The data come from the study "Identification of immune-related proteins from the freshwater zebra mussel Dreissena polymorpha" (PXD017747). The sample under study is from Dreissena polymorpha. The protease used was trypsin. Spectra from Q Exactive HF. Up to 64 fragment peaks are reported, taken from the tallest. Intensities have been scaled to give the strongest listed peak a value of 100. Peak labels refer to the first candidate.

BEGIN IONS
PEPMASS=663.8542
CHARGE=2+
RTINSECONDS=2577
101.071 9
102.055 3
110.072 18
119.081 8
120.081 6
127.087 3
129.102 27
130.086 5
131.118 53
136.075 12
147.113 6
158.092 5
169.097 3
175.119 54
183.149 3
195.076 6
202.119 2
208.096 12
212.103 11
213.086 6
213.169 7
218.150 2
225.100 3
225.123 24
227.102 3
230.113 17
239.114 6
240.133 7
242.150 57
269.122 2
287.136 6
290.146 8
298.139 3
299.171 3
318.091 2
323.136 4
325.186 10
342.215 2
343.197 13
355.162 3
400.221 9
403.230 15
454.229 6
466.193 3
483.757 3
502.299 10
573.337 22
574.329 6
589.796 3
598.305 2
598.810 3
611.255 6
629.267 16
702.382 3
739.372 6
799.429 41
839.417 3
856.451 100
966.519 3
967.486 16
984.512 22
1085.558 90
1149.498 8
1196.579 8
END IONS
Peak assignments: y1 +R 175.119, y2 +D 290.146, y3 +I 403.230, y4 +V 502.299, y5 +A 573.337, y6 +E 702.382, y7 +P 799.429, y7(2+) 400.221, y8 +G 856.451, y9 +Q 984.512, y10 +T 1085.558, b2 +LQ 242.150, b3 +T 343.197, y1-NH3 158.092, y8-NH3 839.417, y9-NH3 967.486, y9-H2O(2+) 483.757, y11-NH3 1196.579, y11-H2O(2+) 598.305, b2-NH3 225.123, b3-H2O 325.186, b4-NH3 454.229, int(QT-CO) 202.119, int(QT-H2O) 212.103, int(PE) 227.102, int(QT) 230.113, int(TQG-H2O) 269.122, int(TQG) 287.136, int(PEA) 298.139, int(GPEA) 355.162, immonium Q 101.071, immonium E 102.055, y11-H2O(2+)+i 598.810
Possible sequences:
1) LQTQGPEAVIDR (0.99)
Chemical formula: C56H95N17O20 | Calculated mass: 1325.6939 Da | Error: -0.1 ppm | Bond coverage: 10 of 11 | Stretches of unproven order: L1-Q2